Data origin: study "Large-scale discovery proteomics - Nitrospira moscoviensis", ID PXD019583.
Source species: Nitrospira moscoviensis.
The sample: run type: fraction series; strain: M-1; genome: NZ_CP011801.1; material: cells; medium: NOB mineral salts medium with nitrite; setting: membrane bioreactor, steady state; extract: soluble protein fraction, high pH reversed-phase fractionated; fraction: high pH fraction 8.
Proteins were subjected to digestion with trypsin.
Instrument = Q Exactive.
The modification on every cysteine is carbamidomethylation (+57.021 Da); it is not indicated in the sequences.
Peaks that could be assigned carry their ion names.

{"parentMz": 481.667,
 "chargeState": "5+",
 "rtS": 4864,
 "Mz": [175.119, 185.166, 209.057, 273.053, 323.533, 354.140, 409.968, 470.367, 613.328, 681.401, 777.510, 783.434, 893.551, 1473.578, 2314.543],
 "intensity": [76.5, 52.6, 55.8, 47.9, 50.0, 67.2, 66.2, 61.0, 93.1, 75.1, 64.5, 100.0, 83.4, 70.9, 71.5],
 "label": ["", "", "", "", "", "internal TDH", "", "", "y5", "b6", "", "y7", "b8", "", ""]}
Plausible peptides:
1. EKRPAVIVVQEWWGLTDHIK (prob. 0.60)
2. another sequence or form (prob. 0.40)